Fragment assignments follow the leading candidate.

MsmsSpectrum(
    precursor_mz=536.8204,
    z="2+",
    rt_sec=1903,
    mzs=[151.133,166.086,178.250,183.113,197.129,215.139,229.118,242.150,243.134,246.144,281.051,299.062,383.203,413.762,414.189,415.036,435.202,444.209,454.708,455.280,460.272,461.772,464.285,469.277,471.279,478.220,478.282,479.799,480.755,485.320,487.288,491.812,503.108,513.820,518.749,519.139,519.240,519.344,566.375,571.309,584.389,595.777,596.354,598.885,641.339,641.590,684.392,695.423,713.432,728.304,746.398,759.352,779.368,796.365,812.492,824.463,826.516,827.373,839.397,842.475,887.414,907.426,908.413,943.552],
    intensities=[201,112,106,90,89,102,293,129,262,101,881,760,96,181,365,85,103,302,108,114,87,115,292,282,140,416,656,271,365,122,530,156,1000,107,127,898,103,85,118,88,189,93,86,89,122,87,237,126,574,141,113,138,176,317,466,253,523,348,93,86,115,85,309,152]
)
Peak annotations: 229.12 -> y2-H2O, 413.76 -> b7²⁺, 469.28 -> b8-H2O²⁺, 471.28 -> y8-H2O²⁺, 478.28 -> b8²⁺, 485.32 -> b4, 566.38 -> b5-H2O, 584.39 -> b5, 695.42 -> b6-H2O, 713.43 -> b6, 826.52 -> b7
Plausible peptides: {"IRSKVELEV": "99%"}
Molecular formula: C47H85N13O15
Precursor mass error: -2.4 ppm
Explained intensity: 21%
Backbone bonds with an ion: 5 of 8
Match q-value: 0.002
Species: Homo sapiens
Neutral mass: 1071.626 Da

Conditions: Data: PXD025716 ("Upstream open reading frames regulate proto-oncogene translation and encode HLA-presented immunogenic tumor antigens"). Sample species: Homo sapiens. Sample details: material: CD34-enriched hematopoietic progenitor cells from mobilized blood; clinical group: benign (no hematological malignancy); extract: HLA class I peptides (W6/32 immunoaffinity); method: nano-LC-MS/MS, Orbitrap Fusion Lumos, CID, positive. The spectra come from peptides that were not subjected to protease digestion. Fragment ions were generated by CID.